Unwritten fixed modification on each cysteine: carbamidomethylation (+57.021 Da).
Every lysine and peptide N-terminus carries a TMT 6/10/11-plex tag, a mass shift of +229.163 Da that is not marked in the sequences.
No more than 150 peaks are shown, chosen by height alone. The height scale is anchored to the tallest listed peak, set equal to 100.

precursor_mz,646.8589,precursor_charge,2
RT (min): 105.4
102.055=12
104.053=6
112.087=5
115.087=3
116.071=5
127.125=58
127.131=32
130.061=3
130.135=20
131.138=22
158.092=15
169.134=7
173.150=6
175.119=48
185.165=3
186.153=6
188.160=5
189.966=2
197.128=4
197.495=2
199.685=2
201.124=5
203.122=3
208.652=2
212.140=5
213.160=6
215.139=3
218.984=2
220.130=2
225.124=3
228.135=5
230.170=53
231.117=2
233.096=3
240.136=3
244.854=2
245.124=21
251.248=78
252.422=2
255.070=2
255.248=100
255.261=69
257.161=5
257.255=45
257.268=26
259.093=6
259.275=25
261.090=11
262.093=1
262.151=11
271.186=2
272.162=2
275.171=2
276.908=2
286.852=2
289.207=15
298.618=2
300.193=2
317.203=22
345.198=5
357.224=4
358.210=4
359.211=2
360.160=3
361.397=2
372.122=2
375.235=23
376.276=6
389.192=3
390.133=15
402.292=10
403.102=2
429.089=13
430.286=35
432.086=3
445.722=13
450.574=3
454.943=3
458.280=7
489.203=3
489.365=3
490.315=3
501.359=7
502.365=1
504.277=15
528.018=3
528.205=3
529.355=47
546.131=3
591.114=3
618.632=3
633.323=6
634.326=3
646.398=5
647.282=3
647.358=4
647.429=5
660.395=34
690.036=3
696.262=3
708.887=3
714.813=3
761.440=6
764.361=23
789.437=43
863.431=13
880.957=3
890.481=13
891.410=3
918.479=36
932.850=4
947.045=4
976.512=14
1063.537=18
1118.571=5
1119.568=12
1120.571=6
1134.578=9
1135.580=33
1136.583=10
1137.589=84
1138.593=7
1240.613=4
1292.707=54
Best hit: SLVMEEISR 0.99
Modified residues: only the fixed ones
Theoretical neutral mass: 1291.7009 Da
Precursor error: +1.8 ppm
Share of listed intensity explained: 49%
Observed mass: 1291.703 Da
Termini: one end was not made by the enzyme
Residues whose order the peaks leave open: none
Peaks accounted for: 102.06 immonium E | 104.05 immonium M | 112.09 immonium R-NH3 | 127.13 reporter | 127.13 reporter | 130.14 reporter | 131.14 reporter | 158.09 y1-NH3 | 175.12 y1 | 230.17 intact tag | 245.12 y2-NH3 | 262.15 y2 | 289.21 a1 | 317.20 b1 | 357.22 y3-H2O | 358.21 y3-NH3 | 359.21 y3-NH3 iso1 | 360.16 int VME | 372.12 int MEE-H2O | 375.24 y3 | 390.13 int MEE | 402.29 a2 | 430.29 b2 | 489.20 int VMEE | 501.36 a3 | 502.37 a3 iso1 | 504.28 y4 | 529.36 b3 | 633.32 y5 | 634.33 y5 iso1 | 660.40 b4 | 761.44 a5 | 764.36 y6 | 789.44 b5 | 863.43 y7 | 890.48 a6 | 918.48 b6 | 976.51 y8 | 1292.71 precursor

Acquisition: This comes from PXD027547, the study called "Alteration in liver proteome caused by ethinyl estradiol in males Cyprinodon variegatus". The sample material stems from Cyprinodon variegatus. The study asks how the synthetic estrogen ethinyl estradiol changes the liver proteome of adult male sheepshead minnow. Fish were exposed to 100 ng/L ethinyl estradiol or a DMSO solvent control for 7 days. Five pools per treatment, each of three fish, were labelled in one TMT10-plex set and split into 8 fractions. Experimental condition: run type: fraction series; material: liver; sex: male; TMT mix: 5 ethinyl estradiol 100 ng/L pools and 5 solvent control (DMSO) pools; time: 7 days exposure. Protease for the digest: trypsin. The instrument in this experiment was LTQ Orbitrap Elite.